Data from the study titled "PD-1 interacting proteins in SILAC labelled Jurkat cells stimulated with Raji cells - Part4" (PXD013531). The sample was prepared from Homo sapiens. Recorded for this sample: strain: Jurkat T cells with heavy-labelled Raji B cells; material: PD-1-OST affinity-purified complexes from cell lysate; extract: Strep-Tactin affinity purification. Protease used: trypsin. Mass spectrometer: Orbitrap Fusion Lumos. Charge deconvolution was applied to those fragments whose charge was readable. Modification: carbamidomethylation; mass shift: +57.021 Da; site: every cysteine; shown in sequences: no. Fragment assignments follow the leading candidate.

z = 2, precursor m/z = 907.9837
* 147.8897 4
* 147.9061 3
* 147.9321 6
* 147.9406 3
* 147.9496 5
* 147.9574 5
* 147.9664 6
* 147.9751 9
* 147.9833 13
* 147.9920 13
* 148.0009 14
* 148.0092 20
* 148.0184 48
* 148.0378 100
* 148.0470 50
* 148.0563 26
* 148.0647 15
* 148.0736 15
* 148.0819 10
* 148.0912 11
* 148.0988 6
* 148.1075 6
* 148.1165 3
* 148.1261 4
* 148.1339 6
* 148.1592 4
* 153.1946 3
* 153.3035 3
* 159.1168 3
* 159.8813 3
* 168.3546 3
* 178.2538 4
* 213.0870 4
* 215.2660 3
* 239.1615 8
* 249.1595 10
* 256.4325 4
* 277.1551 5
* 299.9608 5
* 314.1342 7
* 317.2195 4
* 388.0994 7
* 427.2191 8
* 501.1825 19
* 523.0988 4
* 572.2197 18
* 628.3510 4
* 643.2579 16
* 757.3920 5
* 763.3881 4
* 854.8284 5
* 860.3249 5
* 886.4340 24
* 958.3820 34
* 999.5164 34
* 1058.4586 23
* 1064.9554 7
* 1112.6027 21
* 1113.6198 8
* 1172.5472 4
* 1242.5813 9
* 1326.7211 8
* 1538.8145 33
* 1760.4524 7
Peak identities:
- 628.3510: y5
- 757.3920: y6 +E
- 886.4340: y7 +E
- 999.5164: y8 +L
- 1112.6027: y9 +L
- 1538.8145: y13
- 277.1551: b2 +YL
- 249.1595: a2
Proposed peptide: YLPDTLLLEECGLLR(+10.01)
Estimated confidence: 99%
Mods: a heavy SILAC label on R15
Chemical formula: C75[13C]6H133N15[15N]4O25S
Calculated mass: 1813.9523 Da
Explained intensity: 18%
Taxon: Homo sapiens
Precursor neutral mass: 1813.953 Da
Residues the ladder does not order: Y1-L2, P3-L6, C11-R15